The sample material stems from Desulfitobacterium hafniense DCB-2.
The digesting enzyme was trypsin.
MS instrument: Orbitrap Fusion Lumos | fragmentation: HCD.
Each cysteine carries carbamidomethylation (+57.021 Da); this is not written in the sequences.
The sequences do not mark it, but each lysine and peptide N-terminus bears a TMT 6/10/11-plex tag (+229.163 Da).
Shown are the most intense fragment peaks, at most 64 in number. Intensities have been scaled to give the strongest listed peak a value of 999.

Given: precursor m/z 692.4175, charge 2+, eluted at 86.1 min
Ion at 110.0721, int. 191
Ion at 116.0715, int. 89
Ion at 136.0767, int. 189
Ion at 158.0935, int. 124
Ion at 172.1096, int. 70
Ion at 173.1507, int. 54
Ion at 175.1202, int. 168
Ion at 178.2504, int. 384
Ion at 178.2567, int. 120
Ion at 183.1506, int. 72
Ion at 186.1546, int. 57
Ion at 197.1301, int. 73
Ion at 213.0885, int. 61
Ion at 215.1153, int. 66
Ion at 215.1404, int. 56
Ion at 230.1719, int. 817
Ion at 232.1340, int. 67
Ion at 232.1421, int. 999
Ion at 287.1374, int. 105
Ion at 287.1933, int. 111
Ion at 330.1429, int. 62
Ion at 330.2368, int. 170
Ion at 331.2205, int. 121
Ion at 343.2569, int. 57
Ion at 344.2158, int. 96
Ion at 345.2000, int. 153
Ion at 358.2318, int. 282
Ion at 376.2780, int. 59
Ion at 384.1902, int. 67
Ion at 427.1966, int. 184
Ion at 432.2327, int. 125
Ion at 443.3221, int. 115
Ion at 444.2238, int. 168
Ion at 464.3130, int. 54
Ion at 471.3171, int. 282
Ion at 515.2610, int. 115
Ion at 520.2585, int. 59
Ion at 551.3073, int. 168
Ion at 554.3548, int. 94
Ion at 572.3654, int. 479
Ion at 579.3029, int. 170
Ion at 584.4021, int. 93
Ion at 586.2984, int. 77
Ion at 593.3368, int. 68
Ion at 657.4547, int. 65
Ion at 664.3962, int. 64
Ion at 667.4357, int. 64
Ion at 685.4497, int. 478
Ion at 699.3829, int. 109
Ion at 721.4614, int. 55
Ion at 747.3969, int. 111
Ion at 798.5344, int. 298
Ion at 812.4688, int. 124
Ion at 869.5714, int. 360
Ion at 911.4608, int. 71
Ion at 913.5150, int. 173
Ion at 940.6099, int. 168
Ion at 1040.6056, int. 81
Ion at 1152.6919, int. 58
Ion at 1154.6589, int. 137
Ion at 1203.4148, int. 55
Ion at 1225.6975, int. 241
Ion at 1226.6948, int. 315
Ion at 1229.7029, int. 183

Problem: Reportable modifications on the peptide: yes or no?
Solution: No modification to report.

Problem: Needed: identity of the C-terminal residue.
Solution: Arginine [R].

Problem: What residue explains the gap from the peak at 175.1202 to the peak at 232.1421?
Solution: They sit 57.0219 apart, and that matches glycine (G) (residue mass 57.0215).

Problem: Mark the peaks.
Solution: y1 +R (175.1202) | y2 +G (232.1421) | y4 +PD (444.2238) | y5 +A (515.2610) | y6 +A (586.2984) | y7 +I (699.3829) | y8 +I (812.4688) | y9 +T (913.5150) | b1 +G (287.1933) | b2 +A (358.2318) | b3 +I (471.3171) | b4 +T (572.3654) | b5 +I (685.4497) | b6 +I (798.5344) | b7 +A (869.5714) | b8 +A (940.6099) | b10 +PD (1152.6919) | y1-NH3 (158.0935) | y2-NH3 (215.1153) | y3-NH3 (330.1429) | y4-NH3 (427.1966) | b4-H2O (554.3548) | b5-H2O (667.4357) | a2 (330.2368) | a3 (443.3221) | a5 (657.4547) | IT-H2O internal (197.1301) | PD internal (213.0885) | IT internal (215.1404) | tag ion (230.1719)

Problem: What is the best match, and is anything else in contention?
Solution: {"GAITIIAAPDGR": 0.99}